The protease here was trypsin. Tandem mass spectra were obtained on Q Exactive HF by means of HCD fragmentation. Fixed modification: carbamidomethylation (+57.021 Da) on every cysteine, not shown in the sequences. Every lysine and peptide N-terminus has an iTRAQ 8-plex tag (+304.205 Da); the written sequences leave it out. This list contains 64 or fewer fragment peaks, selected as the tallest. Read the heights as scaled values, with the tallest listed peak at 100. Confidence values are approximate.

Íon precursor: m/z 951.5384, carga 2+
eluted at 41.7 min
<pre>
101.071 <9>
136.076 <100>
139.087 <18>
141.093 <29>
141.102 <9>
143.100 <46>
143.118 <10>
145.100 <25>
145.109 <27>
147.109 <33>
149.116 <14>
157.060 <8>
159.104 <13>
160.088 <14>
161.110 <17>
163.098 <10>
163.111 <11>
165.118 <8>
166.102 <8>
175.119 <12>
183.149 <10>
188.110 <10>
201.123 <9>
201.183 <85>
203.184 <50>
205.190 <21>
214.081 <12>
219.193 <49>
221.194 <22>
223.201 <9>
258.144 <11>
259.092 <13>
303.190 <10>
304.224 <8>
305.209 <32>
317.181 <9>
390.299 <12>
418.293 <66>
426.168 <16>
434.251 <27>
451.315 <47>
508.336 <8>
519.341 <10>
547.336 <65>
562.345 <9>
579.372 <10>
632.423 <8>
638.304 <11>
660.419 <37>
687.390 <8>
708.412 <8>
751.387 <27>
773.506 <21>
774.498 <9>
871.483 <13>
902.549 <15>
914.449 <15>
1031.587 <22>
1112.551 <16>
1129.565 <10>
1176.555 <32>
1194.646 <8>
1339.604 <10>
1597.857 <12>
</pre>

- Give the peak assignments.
  y1 +K: 451.315
y2 +Q: 579.372
y3 +E: 708.412
y4 +Y: 871.483
y6 +EE: 1129.565
b1 +L: 418.293
b2 +E: 547.336
b3 +L: 660.419
b4 +L: 773.506
b5 +E: 902.549
b6 +E: 1031.587
b7 +Y: 1194.646
y2-NH3: 562.345
a1: 390.299
a2: 519.341
a3: 632.423
imm(Q): 101.071
imm(Y): 136.076
whole tag: 305.209

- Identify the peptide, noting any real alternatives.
  LELLEEYEQK, very high

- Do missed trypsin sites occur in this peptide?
  The peptide contains none.

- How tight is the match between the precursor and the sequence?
  The computed m/z is 951.5376; the error is therefore +0.8 ppm.

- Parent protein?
  ATP-dependent DNA helicase (pcrA, B0JUH2), residues 92 to 101.